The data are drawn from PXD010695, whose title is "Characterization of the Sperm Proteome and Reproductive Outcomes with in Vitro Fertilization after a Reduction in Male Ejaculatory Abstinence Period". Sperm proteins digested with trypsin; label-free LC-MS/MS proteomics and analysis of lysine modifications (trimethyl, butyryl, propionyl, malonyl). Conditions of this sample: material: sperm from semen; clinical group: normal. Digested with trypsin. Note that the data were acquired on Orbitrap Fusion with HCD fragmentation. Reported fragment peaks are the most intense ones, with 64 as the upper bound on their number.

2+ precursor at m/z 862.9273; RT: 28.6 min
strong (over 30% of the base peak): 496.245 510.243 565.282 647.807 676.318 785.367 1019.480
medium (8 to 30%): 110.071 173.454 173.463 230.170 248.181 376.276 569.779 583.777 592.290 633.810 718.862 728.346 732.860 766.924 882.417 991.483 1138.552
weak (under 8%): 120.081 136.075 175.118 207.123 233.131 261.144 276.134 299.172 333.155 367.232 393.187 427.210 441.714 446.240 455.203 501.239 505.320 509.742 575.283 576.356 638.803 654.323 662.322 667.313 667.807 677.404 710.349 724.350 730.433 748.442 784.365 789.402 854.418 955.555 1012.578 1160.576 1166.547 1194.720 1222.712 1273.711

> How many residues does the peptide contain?
13 residues in total.

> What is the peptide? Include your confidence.
[+229.1629]-GYDYGPHFQGILE
Assignment confidence: 99%

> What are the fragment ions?
- 261.144: y2
- 1160.576: y10
- 565.282: b3
- 728.346: b4
- 785.367: b5
- 882.417: b6
- 1019.480: b7
- 510.243: b7++
- 1166.547: b8
- 583.777: b8++
- 647.807: b9++
- 676.318: b10++
- 732.860: b11++
- 789.402: b12++
- 501.239: b7-H2O++
- 638.803: b9-H2O++
- 667.313: b10-H2O++
- 667.807: b10-NH3++
- 724.350: b11-NH3++
- 991.483: a7
- 1138.552: a8
- 854.418: parent-NH3++
- 276.134: int(FQ)
- 299.172: int(QGI)
- 333.155: int(FQG)
- 446.240: int(FQGI)
- 455.203: int(YGPH)
- 110.071: Imm-H
- 120.081: Imm-F
- 136.075: Imm-Y
- 230.170: cleaved tag

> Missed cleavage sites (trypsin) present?
No.

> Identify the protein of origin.
Fatty acid synthase (FASN, P49327), residues 998 to 1010.

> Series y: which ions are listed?
y2 and y10.

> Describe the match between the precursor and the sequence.
Since the calculated m/z is 862.9277, the error works out to -0.5 ppm.